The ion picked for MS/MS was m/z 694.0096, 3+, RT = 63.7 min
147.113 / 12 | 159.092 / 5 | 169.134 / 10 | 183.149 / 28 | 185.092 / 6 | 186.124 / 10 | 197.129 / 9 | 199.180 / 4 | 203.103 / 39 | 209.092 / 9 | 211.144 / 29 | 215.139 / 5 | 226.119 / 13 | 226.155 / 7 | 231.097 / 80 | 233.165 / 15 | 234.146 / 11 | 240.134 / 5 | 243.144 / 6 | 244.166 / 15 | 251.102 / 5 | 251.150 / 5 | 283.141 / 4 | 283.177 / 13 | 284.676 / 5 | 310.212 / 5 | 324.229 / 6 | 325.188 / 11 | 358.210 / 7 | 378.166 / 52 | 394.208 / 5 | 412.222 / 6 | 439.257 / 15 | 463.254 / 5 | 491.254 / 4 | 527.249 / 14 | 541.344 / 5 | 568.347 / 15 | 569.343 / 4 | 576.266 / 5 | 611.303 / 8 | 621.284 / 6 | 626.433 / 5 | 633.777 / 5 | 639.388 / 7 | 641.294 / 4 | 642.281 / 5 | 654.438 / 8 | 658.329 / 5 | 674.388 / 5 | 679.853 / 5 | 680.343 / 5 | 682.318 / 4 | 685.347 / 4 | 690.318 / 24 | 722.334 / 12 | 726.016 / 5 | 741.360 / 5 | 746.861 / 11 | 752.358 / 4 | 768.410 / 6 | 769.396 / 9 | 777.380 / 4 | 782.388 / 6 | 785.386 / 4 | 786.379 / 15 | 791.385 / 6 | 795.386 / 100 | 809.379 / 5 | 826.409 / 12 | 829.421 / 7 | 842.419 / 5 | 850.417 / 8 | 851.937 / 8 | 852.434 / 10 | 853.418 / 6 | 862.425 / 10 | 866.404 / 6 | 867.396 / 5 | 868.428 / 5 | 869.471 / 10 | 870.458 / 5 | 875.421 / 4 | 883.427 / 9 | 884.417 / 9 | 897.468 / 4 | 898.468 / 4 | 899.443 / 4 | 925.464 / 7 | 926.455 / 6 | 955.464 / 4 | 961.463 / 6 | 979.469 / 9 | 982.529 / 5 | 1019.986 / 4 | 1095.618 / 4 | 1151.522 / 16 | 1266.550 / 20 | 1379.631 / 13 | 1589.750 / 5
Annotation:
- y1+, 147.113
- y2+, 234.146
- y6+, 621.284
- y7+, 722.334
- y9+, 979.469
- y11+, 1151.522
- y11++, 576.266
- y12+, 1266.550
- y12++, 633.777
- y13+, 1379.631
- y13++, 690.318
- y14++, 746.861
- y15+, 1589.750
- y15++, 795.386
- y16++, 851.937
- y17++, 925.464
- b2+, 231.097
- b3+, 378.166
- b4+, 491.254
- b12++, 679.853
- y9-H2O+, 961.463
- y15-H2O++, 786.379
- a2+, 203.103
- a4+, 463.254
- internal-IP-CO, 183.149
- internal-IP, 211.144
- internal-IPL, 324.229
- internal-PLLD, 439.257
- internal-PLLDGD, 611.303
- y16++ isotope, 852.434
Call: TEFIPLLDGDEKTGNSESK
Match confidence: very high
Modified residues: none; Matched intensity: 55%; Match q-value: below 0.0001; From protein: Microtubule-associated protein 4 (Map4, P27546); Protein positions: 45-63; Protein's organism: Mus musculus; Stretches of unproven order: T1-E2, G9-D10, E11-K12, G14-E17

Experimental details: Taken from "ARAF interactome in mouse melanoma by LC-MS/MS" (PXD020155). Taxon: Mus musculus. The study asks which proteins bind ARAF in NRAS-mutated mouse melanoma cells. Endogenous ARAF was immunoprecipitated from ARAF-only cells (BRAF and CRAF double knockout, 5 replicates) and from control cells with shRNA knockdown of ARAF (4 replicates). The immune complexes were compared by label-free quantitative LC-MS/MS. Experimental condition: strain: NRAS-mutated mouse melanoma cells; material: cultured melanoma cells; medium: HAM F-12 with 10% fetal bovine serum; extract: anti-ARAF immunoprecipitation, on-bead tryptic digest. For digestion, trypsin was used. Spectra were recorded on Q Exactive HF-X using HCD fragmentation.